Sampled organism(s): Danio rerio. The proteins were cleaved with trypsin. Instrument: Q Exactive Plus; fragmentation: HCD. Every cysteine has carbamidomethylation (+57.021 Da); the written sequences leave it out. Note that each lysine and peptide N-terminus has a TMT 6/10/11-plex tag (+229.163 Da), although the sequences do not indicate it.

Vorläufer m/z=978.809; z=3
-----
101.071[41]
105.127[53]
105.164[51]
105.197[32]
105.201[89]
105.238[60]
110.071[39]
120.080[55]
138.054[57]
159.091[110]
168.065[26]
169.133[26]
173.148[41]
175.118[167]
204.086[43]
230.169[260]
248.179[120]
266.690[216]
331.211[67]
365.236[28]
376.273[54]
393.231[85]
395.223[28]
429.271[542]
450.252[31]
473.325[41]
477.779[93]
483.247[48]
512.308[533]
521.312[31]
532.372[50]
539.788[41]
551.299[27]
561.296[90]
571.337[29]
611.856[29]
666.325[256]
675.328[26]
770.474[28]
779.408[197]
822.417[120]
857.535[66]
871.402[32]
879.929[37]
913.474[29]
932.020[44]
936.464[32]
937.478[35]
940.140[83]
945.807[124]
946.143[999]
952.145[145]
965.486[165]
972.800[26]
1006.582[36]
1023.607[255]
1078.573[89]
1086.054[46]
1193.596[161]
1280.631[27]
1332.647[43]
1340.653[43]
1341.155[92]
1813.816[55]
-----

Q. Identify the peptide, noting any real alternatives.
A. YGTDLWIDSSSCAQPS(ph)PVEKR
Confidence: 0.99

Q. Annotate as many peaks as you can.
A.
ion	m/z
precursor-H3PO4+++	946.143
y5++	429.271
y7-H3PO4++	512.308
cleaved tag	230.169
b4	666.325
y7-H3PO4	1023.607
y2++	266.690
b5	779.408
y1	175.118
b6	965.486
b8	1193.596
y13-H3PO4++	822.417
imm. W	159.091
y7++	561.296
b7	1078.573
b1	393.231
y3++	331.211
y5	857.535
b14	1813.816
y2	532.372
y17-H3PO4++	1086.054
imm. Q	101.071
y14-H3PO4++	879.929
y13++	871.402
y15-H3PO4++	936.464
b2	450.252
y9-H3PO4++	611.856
a1	365.236
b9	1280.631
b3	551.299
precursor-H2O+++	972.800

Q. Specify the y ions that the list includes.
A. y1, y2, y3, y5, y7 and y13.